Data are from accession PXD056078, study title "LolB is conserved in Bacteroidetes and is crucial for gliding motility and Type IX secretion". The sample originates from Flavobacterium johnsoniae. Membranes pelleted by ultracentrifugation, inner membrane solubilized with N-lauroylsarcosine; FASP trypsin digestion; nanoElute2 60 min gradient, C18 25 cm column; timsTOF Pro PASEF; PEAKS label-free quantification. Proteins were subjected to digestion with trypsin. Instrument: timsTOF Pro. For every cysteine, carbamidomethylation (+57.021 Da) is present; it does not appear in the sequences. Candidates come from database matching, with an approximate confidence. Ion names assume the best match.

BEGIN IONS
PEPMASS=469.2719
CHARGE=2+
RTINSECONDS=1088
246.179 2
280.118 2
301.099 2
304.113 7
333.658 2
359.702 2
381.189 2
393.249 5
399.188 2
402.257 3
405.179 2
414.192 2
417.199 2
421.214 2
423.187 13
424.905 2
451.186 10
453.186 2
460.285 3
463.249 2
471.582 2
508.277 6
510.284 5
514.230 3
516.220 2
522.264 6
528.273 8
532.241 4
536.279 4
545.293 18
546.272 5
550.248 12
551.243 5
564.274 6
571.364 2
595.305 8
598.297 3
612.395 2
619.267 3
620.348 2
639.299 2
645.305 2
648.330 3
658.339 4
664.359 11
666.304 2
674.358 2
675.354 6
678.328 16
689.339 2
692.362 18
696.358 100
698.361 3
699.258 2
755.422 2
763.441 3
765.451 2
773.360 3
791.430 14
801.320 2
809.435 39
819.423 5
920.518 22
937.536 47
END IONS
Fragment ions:
  246.179 y2 +VK
  393.249 y3 +F
  508.277 y4 +D
  595.305 y5 +S
  696.358 y6 +T
  809.435 y7 +I
  545.293 b5
  692.362 b6 +F
  791.430 b7 +V
  528.273 b5-NH3
  674.358 b6-H2O
  937.536 precursor
  304.113 TSD internal
  417.199 ITSD internal
  451.186 TSDF internal
Proposed peptides: {"KITSDFVK": 0.99}
Elemental formula: C43H72N10O13
Bond coverage: 7 of 7
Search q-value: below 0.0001